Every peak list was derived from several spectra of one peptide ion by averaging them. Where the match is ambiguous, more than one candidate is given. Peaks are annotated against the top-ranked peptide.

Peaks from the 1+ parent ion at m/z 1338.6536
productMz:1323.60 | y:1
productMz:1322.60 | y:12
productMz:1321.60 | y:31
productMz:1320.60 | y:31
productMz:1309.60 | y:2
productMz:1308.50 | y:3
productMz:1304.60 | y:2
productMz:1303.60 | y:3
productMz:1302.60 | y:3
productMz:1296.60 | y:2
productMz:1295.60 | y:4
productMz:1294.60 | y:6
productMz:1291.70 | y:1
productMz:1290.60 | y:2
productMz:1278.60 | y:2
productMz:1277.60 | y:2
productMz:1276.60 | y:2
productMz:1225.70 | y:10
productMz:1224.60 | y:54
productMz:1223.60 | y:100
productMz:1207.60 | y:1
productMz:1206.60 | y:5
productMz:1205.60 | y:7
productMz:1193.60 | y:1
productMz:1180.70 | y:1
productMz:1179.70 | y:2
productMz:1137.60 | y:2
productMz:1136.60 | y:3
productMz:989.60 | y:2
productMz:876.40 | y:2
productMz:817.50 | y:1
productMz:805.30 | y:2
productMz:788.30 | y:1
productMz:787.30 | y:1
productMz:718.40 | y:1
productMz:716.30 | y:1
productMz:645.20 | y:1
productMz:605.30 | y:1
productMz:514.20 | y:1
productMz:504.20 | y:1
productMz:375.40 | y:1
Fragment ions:
1223.60 → y(11)
1224.60 → y(11) M+1
1320.60 → precursor-H2O
1321.60 → precursor-NH3
Proposed peptides:
  DSFLASLTEAER (99%)
PTMs: none
Elemental formula: C57H91N15O22
Share of listed intensity explained: 69%

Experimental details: The sample analysed here came from Escherichia coli. The technique used to fragment the peptides was CID. MS2 resolution: low (0.5 m/z tolerance).